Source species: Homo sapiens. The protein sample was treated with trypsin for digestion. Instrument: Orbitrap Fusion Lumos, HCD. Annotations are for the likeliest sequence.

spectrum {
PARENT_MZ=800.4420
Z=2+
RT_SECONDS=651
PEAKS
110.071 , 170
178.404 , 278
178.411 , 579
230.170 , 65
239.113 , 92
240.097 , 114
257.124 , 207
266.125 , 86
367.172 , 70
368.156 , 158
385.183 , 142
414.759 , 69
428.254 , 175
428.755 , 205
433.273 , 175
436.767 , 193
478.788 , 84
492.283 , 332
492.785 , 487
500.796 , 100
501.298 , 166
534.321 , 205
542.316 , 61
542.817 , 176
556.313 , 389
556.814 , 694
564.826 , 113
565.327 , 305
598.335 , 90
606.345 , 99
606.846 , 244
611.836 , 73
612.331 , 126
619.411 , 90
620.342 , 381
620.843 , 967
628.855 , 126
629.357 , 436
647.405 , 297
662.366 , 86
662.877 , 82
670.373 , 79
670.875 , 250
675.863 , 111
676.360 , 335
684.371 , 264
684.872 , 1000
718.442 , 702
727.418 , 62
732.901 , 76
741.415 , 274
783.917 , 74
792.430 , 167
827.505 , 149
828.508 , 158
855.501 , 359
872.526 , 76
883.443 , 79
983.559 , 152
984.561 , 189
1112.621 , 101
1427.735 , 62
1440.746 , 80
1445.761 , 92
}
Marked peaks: 433.273 b1, 534.321 b2, 647.405 b3, 718.442 b4, 855.501 b5, 428.254 b5^2, 983.559 b6, 492.283 b6^2, 556.313 b7^2, 620.342 b8^2, 684.371 b9^2, 675.863 b9-NH3^2, 619.411 a3, 827.505 a5, 385.183 internal QQQ, 110.071 Imm-H, 828.508 a5 M+1
Peptide call: [TMTpro]-QTIAHQQQQLT, very strong
Modified residues: a TMTpro tag on the N-terminus | Monoisotopic mass: 1598.8701 Da | Precursor error: -0.4 ppm | Bonds covered: 9 of 10 | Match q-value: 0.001 | Organism: Homo sapiens | Peptide ends: one end was not made by the enzyme